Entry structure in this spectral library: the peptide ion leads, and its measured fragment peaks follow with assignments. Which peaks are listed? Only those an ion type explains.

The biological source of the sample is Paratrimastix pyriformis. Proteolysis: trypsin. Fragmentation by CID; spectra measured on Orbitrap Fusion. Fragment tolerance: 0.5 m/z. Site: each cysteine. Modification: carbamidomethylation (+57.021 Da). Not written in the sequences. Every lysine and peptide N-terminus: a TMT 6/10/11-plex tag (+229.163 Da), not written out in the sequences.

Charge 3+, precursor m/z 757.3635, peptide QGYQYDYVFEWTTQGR
232.22=267 <y2>
360.16=144 <y3>
461.25=458 <y4>
512.87=110 <y8++>
562.27=387 <y5>
563.27=105 <y5 isotope>
574.53=432 <b7++>
578.31=112 <b3>
624.02=1000 <b8++>
706.37=137 <b4>
748.34=576 <y6>
749.45=193 <y6 isotope>
855.29=410 <b11++>
877.42=301 <y7>
878.51=154 <y7 isotope>
905.80=904 <b12++>
947.35=734 <b13-H2O++ or b13-NH3++>
984.45=146 <b6>
1024.63=353 <y8>
1025.58=151 <y8 isotope>
1147.53=206 <b7>
1246.77=331 <b8>
1247.76=234 <b8 isotope>
1522.80=86 <b10>
Probability correct: 99%

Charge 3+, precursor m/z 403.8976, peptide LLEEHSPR
175.17=59 <y1>
239.82=120 <y4-H2O++>
248.80=327 <y4++>
272.27=158 <y2>
313.34=292 <y5++>
341.24=30 <y3-H2O>
343.34=61 <b1>
359.26=540 <y3>
360.26=42 <y3 isotope>
397.96=1000 <prec-H2O+++>
426.28=302 <b5++>
456.36=150 <b2>
457.39=21 <b2 isotope>
469.83=97 <b6++>
496.25=175 <y4>
497.19=25 <y4 isotope>
557.41=25 <a3>
585.40=621 <b3>
625.29=39 <y5>
714.51=333 <b4>
Probability correct: 99%

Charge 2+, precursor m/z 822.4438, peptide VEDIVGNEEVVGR
301.34=72 <a1>
329.34=113 <b1>
430.36=157 <y4 or a2>
458.25=139 <b2>
541.27=29 <y5-H2O>
559.30=141 <y5>
573.28=1000 <b3>
670.46=32 <y6-H2O>
686.44=338 <b4>
688.44=49 <y6>
785.49=349 <b5>
802.51=52 <y7>
813.65=339 <prec-H2O++>
859.46=345 <y8>
956.46=92 <b7>
958.53=304 <y9>
1071.80=931 <y10>
1085.69=152 <b8>
1168.70=28 <y11-H2O>
1186.73=255 <y11>
1187.81=25 <y11 isotope>
1214.72=176 <b9>
1297.75=34 <y12-H2O>
1313.83=133 <b10>
1315.81=265 <y12>
1317.00=67 <y12 isotope>
1412.93=66 <b11>
1469.92=31 <b12>
Probability correct: 99%